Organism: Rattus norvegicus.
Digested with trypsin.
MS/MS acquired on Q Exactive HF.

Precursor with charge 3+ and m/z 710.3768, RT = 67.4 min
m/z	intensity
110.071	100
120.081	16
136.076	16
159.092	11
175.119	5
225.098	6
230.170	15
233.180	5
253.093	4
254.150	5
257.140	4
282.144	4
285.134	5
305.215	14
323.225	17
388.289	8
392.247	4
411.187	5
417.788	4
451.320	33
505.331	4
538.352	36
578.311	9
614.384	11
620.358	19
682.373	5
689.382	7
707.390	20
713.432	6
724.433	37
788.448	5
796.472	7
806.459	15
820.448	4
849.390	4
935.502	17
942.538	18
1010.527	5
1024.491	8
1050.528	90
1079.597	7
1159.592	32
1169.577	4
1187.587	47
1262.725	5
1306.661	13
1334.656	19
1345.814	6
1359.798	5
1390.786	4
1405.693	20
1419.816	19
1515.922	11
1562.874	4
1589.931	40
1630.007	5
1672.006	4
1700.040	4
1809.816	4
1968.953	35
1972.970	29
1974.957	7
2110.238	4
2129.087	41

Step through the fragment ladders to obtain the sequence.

The precursor is at m/z 710.3768, its charge is 3+, and its neutral mass is 2128.109 Da.

y series, C-terminal end first, starting from the mass of water plus a proton (19.018):
y1 451.320: +432.302 = K(+304.21)
y2 538.352: +87.032 = S
y3 724.433: +186.081 = W
y5 942.538: +218.105 = perhaps A + F (order unknown)
y6 1079.597: +137.059 = H
Gap between the last y ion and the whole peptide (MH+): 1049.52 = an unassigned stretch

b ladder from the N-terminus, baseline proton = 1.007:
b1 392.247: +391.240 = S with the terminal +304.21
b2 505.331: +113.084 = L/I
b3 620.358: +115.027 = D
b4 707.390: +87.032 = S
b5 806.459: +99.069 = V
b6 935.502: +129.043 = E
b7 1050.528: +115.026 = D
b8 1187.587: +137.059 = H
b9 1334.656: +147.069 = F
b10 1405.693: +71.037 = A
What remains between the final b ion and the whole peptide (MH+, less water)? 705.41 = an unassigned stretch

Answer: the peptide is [TMTpro]-SIDSVEDHFAWSK[TMTpro], with calculated mass 2128.109 Da. The masses do not tell L from I, so that choice is not read from the ladders.

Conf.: 0.99
Marked peaks: {"110.071": "immonium H", "120.081": "immonium F", "159.092": "immonium W", "225.098": "internal-DH-CO", "253.093": "internal-DH", "257.140": "internal-HF-CO", "285.134": "internal-HF", "305.215": "intact tag", "392.247": "b1", "451.320": "y1", "505.331": "b2", "538.352": "y2", "620.358": "b3", "689.382": "b4-H2O", "707.390": "b4", "724.433": "y3", "788.448": "b5-H2O", "806.459": "b5", "935.502": "b6", "942.538": "y5", "1050.528": "b7", "1079.597": "y6", "1159.592": "a8", "1169.577": "b8-H2O", "1187.587": "b8", "1306.661": "a9", "1334.656": "b9", "1405.693": "b10"}